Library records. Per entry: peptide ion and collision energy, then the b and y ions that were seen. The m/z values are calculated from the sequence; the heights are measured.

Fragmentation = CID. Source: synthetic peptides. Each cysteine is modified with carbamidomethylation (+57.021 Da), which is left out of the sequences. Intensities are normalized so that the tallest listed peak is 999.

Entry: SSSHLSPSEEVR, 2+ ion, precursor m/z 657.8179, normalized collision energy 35
262.103 1 b3+
274.187 106 y2+
300.143 2 b6++
399.162 128 b4+
402.198 3 y7++
403.230 33 y3+
512.246 441 b5+
521.228 2 b10++
527.270 242 y9++
532.273 10 y4+
570.762 159 b11++
570.786 159 y10++
599.278 250 b6+
614.302 24 y11++
619.305 21 y5+
696.331 5 b7+
716.357 515 y6+
783.363 3 b8+
803.389 999 y7+
912.406 23 b9+
916.473 354 y8+
1041.448 106 b10+
1053.532 15 y9+
1140.517 30 b11+
1140.564 30 y10+

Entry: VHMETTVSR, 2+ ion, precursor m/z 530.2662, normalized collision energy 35
175.119 9 y1+
237.135 405 b2+
249.112 1 b4++
262.151 19 y2+
282.161 1 y5++
350.160 12 b6++
361.219 11 y3+
368.175 143 b3+
399.694 1 b7++
443.210 1 b8++
462.267 33 y4+
480.732 507 y8++
497.218 43 b4+
563.315 82 y5+
598.265 17 b5+
692.357 218 y6+
699.313 7 b6+
798.381 16 b7+
823.398 999 y7+
885.413 10 b8+
960.457 2 y8+

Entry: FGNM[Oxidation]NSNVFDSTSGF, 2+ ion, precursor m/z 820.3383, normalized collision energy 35
310.140 80 y3+
319.140 7 b3+
411.187 133 y4+
466.175 35 b4+
498.219 138 y5+
580.218 42 b5+
613.246 264 y6+
667.250 58 b6+
760.315 999 y7+
781.293 100 b7+
859.383 146 y8+
880.362 634 b8+
973.426 80 y9+
1027.430 373 b9+
1060.458 66 y10+
1142.457 236 b10+
1174.501 33 y11+
1229.489 101 b11+
1321.536 5 y12+
1330.537 139 b12+
1417.569 41 b13+
1474.590 22 b14+
1492.601 2 y14+